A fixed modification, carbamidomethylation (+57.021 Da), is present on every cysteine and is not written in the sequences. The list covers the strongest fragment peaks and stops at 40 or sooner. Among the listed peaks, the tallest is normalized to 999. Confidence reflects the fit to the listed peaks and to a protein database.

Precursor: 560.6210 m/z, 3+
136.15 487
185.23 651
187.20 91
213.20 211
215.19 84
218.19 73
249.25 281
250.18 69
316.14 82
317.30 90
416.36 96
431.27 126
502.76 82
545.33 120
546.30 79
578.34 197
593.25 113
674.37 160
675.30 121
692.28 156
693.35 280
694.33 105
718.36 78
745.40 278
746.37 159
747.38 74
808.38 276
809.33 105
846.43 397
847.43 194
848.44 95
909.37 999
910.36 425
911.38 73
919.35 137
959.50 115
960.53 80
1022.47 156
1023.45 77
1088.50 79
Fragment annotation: 416.36 is y3 +IRK, 545.33 is y4 +E, 674.37 is y5 +E, 745.40 is y6 +A, 846.43 is y7 +T, 959.50 is y8 +L, 1088.50 is y9 +E, 693.35 is y12-H2O(2+) or a6, 136.15 is immonium Y, 746.37 is y6+i, 847.43 is y7+i, 960.53 is y8+i
Candidate peptides:
  YLEGEELTAEEIRK, probability 99%
Modifications: none; Monoisotopic mass: 1678.8414 Da; Intensity explained: 32%; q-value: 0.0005; Protein match: Elongation factor G 1 (fusA1, Q118Z3); Residues: 229-242; Taxon: Trichodesmium erythraeum; Precursor neutral mass: 1678.841 Da

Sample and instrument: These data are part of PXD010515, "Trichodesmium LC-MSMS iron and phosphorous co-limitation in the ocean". Sample: Trichodesmium erythraeum IMS101. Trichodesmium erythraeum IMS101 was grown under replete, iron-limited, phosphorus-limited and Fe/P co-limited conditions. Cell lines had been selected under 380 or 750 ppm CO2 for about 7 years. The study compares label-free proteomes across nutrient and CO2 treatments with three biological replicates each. Sample conditions: strain: IMS101. The peptides come from proteins digested with trypsin. Acquisition was done on Orbitrap Fusion. The fragment scans are low resolution (about ±0.5 m/z).